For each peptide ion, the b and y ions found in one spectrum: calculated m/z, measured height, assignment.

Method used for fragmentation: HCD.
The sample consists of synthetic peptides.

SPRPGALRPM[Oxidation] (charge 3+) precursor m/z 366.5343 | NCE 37
166.053	34	y1
171.100	9	b3^2+
219.627	1	b4^2+
248.137	3	b5^2+
263.106	100	y2
266.649	1	y4^2+
341.193	41	b3
379.205	14	y7^2+
418.248	4	b8^2+
419.207	57	y3
457.255	35	y8^2+
466.775	2	b9^2+
495.267	48	b5
505.782	58	y9^2+
532.291	57	y4
566.305	25	b6
603.328	16	y5
660.350	41	y6
679.389	4	b7
757.403	39	y7

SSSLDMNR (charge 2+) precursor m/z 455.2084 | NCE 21
175.071	56	b2
175.119	3	y1
262.103	11	b3
268.118	1	y4^2+
289.162	8	y2
324.660	4	y5^2+
368.176	22	y6^2+
375.187	5	b4
411.692	10	y7^2+
420.202	22	y3
490.214	4	b5
535.229	91	y4
621.255	1	b6
648.313	40	y5
735.345	100	y6
822.377	6	y7

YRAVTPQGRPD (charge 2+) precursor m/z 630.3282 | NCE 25
231.098	22	y2
320.172	19	b2
490.277	8	b4
515.283	100	b9^2+
563.809	13	b10^2+
669.331	24	y6
770.379	12	y7
940.485	44	y9

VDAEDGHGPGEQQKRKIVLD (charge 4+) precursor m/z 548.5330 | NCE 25
134.045	2	y1
215.103	20	b2
247.129	1	y2
286.140	3	b3
362.648	1	b7^2+
391.159	1	b8^2+
415.182	1	b4
489.947	1	y13^3+
535.634	2	y14^3+
554.641	6	y15^3+
564.348	1	y9^2+
592.983	16	y16^3+
615.978	3	b17^3+
635.997	12	y17^3+
649.001	1	b18^3+
659.676	88	y18^3+
698.019	100	y19^3+
705.907	3	y12^2+
734.418	6	y13^2+
802.947	1	y14^2+
831.458	1	y15^2+
888.971	3	y16^2+
923.464	1	b17^2+
953.492	1	y17^2+

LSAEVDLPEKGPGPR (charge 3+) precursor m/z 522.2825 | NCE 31
175.119	6	y1
201.123	36	b2
272.172	3	y2
329.193	2	y3
401.203	4	b4
419.233	24	y8^2+
426.246	4	y4
475.775	26	y9^2+
483.267	13	y5
500.271	4	b5
533.288	17	y10^2+
582.822	34	y11^2+
611.362	5	y6
615.298	5	b6
647.338	32	b13^2+
647.344	32	y12^2+
682.862	86	y13^2+
726.378	100	y14^2+
837.458	46	y8
950.542	6	y9
1065.569	10	y10
1164.637	5	y11

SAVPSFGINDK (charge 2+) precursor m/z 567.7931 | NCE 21
147.113	1	y1
159.076	14	b2
258.145	37	b3
262.140	1	y2
355.198	1	b4
376.183	1	y3
439.224	100	y8^2+
442.230	1	b5
488.759	23	y9^2+
489.267	7	y4
524.277	1	y10^2+
546.288	2	y5
589.298	1	b6
646.320	1	b7
693.357	1	y6
759.404	1	b8
780.389	2	y7
877.441	87	y8
976.510	2	y9
988.473	1	b10

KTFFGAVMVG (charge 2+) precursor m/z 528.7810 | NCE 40
175.108	83	y2
230.150	9	b2
306.148	3	y3
581.308	11	b5
652.345	66	b6
751.414	100	b7
882.454	31	b8

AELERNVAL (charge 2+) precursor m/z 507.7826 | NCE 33
132.102	46	y1
201.087	67	b2
203.139	34	y2
314.171	7	b3
357.182	12	b6^2+
406.717	10	b7^2+
572.352	14	y5
599.315	11	b5
701.394	38	y6
713.358	83	b6
812.426	65	b7
814.478	100	y7
883.463	41	b8
943.521	5	y8

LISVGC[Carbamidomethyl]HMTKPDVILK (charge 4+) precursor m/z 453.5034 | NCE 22
147.113	1	y1
227.175	12	b2
314.207	1	b3
342.718	1	y6^2+
447.905	1	y11^3+
457.289	1	y8^2+
466.913	4	y12^3+
499.935	5	y13^3+
522.810	1	y9^2+
528.946	100	y14^3+
566.641	10	y15^3+
591.339	1	y10^2+
671.354	1	y11^2+
684.429	1	y6
699.865	28	y12^2+
719.863	1	b13^2+
749.399	3	y13^2+
792.915	2	y14^2+

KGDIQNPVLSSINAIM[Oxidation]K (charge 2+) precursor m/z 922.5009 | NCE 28
147.113	7	y1
294.148	100	y2
301.151	14	b3
407.232	34	y3
414.235	8	b4
483.274	8	b9^2+
542.293	15	b5
656.336	60	b6
683.870	8	b13^2+
719.388	73	b14^2+
792.428	12	y7
852.457	28	b8
858.453	9	y16^2+
879.460	42	y8
965.541	37	b9
1188.666	68	y11
1302.709	14	y12
1437.770	12	b14
1550.854	33	b15

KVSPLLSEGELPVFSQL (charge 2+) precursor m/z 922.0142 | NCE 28
132.102	1	y1
228.171	4	b2
260.160	32	y2
315.203	12	b3
347.193	32	y3
412.255	1	b4
494.261	27	y4
520.785	2	b10^2+
525.340	9	b5
577.327	8	b11^2+
625.853	27	b12^2+
638.424	27	b6
675.387	19	b13^2+
690.382	79	y6
725.456	8	b7
748.922	16	b14^2+
792.438	10	b15^2+
803.466	13	y7
854.498	11	b8
856.467	7	b16^2+
911.520	3	b9
989.530	3	y9
1040.562	23	b10
1118.573	2	y10
1153.646	100	b11
1205.605	5	y11
1250.699	2	b12
1349.767	44	b13
1496.836	16	b14
1528.826	1	y14
1583.868	3	b15

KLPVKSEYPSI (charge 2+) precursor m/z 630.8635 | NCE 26
132.102	2	y1
219.134	3	y2
242.186	41	b2
316.187	47	y3
339.239	1	b3
438.307	3	b4
473.274	1	b8^2+
479.250	7	y4
510.274	47	y9^2+
521.800	10	b9^2+
565.316	12	b10^2+
566.402	3	b5
566.816	5	y10^2+
653.434	1	b6
695.325	2	y6
782.477	3	b7
823.420	7	y7
922.488	2	y8
945.540	24	b8
1019.541	100	y9
1129.625	1	b10
1132.625	9	y10

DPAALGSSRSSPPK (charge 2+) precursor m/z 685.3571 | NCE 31
147.113	1	y1
213.087	9	b2
244.166	6	y2
284.124	29	b3
341.218	31	y3
355.161	38	b4
423.227	1	y8^2+
428.250	2	y4
451.738	1	y9^2+
468.245	15	b5
471.736	1	b10^2+
508.280	5	y10^2+
515.252	2	b11^2+
525.267	4	b6
543.799	9	y11^2+
563.778	2	b12^2+
579.317	6	y12^2+
612.299	2	b7
612.304	2	b13^2+
627.844	100	y13^2+
671.383	1	y6
758.416	4	y7
845.448	9	y8
855.432	1	b9
902.469	52	y9
942.464	2	b10
1015.553	30	y10
1029.496	24	b11
1086.590	15	y11
1126.549	1	b12
1157.627	6	y12